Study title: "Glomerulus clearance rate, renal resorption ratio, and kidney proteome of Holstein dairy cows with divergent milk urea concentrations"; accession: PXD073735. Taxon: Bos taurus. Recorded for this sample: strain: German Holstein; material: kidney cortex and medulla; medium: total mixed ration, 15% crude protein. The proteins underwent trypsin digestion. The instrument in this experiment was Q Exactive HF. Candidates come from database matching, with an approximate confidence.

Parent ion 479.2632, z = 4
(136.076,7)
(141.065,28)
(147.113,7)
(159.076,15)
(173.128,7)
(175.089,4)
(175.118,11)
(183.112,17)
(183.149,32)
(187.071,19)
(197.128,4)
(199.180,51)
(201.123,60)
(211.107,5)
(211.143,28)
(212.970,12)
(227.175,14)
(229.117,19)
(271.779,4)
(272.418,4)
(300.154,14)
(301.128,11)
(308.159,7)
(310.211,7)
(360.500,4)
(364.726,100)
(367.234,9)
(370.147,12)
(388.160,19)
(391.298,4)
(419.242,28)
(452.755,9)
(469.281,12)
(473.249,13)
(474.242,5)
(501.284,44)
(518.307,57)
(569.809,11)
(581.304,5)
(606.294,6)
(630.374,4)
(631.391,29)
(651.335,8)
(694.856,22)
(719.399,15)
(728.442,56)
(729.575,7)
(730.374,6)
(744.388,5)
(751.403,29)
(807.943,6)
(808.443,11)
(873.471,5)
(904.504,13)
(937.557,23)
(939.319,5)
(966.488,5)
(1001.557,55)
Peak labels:
- 147.11: y1
- 904.50: y7
- 452.76: y7²⁺
- 1001.56: y8
- 501.28: y8²⁺
- 569.81: y9²⁺
- 651.34: y10²⁺
- 694.86: y11²⁺
- 751.40: y12²⁺
- 807.94: y13²⁺
- 187.07: b2
- 300.15: b3
- 630.37: y5-CH4SO
- 937.56: y8-CH4SO
- 469.28: y8-CH4SO²⁺
- 719.40: y12-CH4SO²⁺
- 159.08: a2
- 370.15: SYH-H2O internal
- 388.16: SYH internal
- 136.08: imm. Y
- 808.44: y13²⁺ isotope
ID: ADLILSYHPPIFRPM[Oxidation]K - secure
Mods: oxidation on M15
Chemical formula: C90H140N22O22S
Calculated mass: 1913.0233 Da
Error: +0.2 ppm
Share of listed intensity explained: 34%
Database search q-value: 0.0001
Protein: NIF3-like protein 1 (NIF3L1, Q05B89)
Location: 86-101
Residues the ladder does not order: A1-D2, P10-M15